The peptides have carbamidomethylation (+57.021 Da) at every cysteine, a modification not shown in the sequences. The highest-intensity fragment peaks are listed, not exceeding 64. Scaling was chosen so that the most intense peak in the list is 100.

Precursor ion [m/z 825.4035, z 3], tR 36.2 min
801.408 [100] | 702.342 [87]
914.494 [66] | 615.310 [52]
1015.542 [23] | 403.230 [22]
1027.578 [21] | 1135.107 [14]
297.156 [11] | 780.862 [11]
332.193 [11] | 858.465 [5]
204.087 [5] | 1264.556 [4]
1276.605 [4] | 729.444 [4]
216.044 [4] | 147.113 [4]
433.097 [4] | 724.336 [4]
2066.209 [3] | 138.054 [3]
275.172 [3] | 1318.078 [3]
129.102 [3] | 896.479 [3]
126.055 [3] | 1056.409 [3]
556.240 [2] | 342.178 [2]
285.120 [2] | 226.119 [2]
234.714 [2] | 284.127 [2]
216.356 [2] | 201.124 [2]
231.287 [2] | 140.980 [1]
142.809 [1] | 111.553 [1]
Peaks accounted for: 801.41 = y9, 702.34 = y8, 914.49 = y10, 615.31 = y7, 1015.54 = y11, 403.23 = y5, 780.86 = b12++, 332.19 = y4, 147.11 = y1, 275.17 = y3, 129.10 = y1-H2O, 896.48 = y10-H2O, 201.12 = y2-NH3
Peptide: IRENISEWRN[Deamidated]CTIVSPDAGGAK
Estimated probability: 0.45
Alternative assignments: IREN[Deamidated]ISEWRNCTIVSPDAGGAK, probability 0.40
Localization is not certain.

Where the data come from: Taxonomy: Homo sapiens. Fragmentation | HCD.